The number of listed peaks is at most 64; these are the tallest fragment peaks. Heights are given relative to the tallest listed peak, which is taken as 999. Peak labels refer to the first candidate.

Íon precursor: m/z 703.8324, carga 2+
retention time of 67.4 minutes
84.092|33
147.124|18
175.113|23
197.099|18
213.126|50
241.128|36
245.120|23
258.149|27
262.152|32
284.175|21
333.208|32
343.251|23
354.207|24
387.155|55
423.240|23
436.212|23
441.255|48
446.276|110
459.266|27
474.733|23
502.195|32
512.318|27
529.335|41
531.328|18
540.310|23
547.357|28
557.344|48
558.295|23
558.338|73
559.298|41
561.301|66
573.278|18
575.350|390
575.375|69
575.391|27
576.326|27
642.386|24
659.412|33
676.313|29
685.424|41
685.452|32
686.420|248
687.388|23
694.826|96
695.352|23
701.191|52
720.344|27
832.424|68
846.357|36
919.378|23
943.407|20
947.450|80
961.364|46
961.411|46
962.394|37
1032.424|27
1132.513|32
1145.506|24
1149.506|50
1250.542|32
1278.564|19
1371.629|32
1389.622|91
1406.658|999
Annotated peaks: y2 (262.152) | y4 (446.276) | y5 (561.301) | y6 (676.313) | y7 (832.424) | y8 (947.450) | y10 (1149.506) | y11 (1278.564) | b2 (258.149) | b7 (846.357) | b9 (1032.424) | b10 (1145.506) | y2-17 (245.120) | parent-18^2 (694.826) | parent (1406.658)
Hits:
1. KESDDRDDAISR (very likely)
Mods: none
Monoisotopic mass: 1405.6433 Da
Precursor mass error: +4.9 ppm
Explained intensity: 43%
Backbone bonds with an ion: 9 of 11
Protein match: ATP synthase epsilon chain (atpC, P56084)
Protein's organism: Helicobacter pylori
Observed mass: 1405.650 Da
Residues whose order the peaks leave open: S3-D4, S11-R12

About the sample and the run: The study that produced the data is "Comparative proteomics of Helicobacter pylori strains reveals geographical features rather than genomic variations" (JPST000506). The sample: organism: Helicobacter pylori. Peptides were generated by digestion with trypsin.